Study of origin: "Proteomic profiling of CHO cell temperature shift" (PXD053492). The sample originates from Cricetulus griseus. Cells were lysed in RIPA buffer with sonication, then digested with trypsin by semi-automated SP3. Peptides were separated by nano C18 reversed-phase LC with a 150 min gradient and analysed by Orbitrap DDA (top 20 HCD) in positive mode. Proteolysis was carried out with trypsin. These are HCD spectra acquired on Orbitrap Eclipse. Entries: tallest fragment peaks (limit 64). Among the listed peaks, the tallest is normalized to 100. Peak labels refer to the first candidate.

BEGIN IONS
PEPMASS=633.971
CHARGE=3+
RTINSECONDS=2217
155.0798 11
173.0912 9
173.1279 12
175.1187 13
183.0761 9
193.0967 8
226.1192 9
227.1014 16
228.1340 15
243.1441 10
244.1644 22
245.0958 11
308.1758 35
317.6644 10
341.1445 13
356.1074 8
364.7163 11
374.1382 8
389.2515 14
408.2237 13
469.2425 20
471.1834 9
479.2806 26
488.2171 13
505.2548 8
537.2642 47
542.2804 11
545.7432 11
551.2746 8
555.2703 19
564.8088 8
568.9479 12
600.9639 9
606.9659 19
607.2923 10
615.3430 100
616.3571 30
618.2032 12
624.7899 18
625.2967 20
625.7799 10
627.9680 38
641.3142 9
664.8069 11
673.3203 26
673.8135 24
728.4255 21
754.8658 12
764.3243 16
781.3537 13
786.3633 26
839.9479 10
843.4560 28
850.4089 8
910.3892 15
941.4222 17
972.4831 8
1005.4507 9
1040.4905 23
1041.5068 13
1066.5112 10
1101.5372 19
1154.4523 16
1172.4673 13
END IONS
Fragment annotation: 389.2515 = y3 +NKK, 615.3430 = y5 +PE, 308.1758 = y5 2+, 728.4255 = y6 +L, 364.7163 = y6 2+, 843.4560 = y7 +D, 972.4831 = y8 +E, 1101.5372 = y9 +E, 551.2746 = y9 2+, 624.7899 = y10 2+ +M(ox), 673.3203 = y11 2+ +P, 786.3633 = y13 2+ +PE, 850.4089 = y14 2+ +K, 555.2703 = b5, 1172.4673 = b10, 641.3142 = y11-CH4SO 2+, 664.8069 = y11-NH3 2+, 183.0761 = b2-H2O, 408.2237 = b4-H2O, 537.2642 = b5-H2O, 317.6644 = b6-H2O 2+, 781.3537 = b7-H2O, 910.3892 = b8-H2O, 1154.4523 = b10-H2O, 173.0912 = a2, 627.9680 = parent-H2O 3+, 227.1014 = internal-PE, 243.1441 = internal-NK, 245.0958 = internal-PM(ox), 341.1445 = internal-PEN, 374.1382 = internal-EPM(ox), 618.2032 = internal-PM(ox)EED, 625.2967 = y10 2+ iso1
Peptide candidates:
1) EAKPEPM(ox)EEDLPENKK	0.99
Cleavages seen: 10 of 15
Measured neutral mass: 1898.891 Da
Order not shown by the fragments: E1-A2, P4-E5, P12-E13, N14-K16